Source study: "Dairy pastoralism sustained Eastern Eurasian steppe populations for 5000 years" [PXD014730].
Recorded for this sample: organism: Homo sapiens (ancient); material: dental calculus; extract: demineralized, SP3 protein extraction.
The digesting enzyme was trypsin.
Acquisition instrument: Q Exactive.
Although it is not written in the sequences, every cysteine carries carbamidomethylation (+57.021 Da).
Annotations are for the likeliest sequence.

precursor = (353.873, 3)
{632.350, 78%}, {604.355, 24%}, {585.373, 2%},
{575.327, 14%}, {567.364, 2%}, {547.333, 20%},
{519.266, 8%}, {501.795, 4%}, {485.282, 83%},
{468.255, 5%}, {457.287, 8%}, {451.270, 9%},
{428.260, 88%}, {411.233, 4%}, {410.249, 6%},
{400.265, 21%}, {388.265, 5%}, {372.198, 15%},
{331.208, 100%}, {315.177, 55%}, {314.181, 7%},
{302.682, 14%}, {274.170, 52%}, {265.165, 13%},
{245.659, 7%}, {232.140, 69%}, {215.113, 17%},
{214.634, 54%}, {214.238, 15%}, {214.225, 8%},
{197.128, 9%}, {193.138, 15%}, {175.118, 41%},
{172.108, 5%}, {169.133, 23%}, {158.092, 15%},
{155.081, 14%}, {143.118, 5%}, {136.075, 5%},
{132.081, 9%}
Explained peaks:
175.118	y1
232.140	y2
331.208	y3
485.282	y5
451.270	y8^2
501.795	y9^2
315.177	b3
158.092	b3^2
428.260	b4
214.634	b4^2
575.327	b5
632.350	b6
215.113	y2-17
314.181	y3-17
468.255	y5-17
410.249	b4-18
411.233	b4-17
400.265	a4
547.333	a5
604.355	a6
155.081	internal GP
169.133	internal PV-28
197.128	internal PV
Putative peptide: GTRIFGPVGR (prob. 0.99)
Bond coverage: 9 of 9
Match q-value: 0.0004
Residues the ladder does not order: none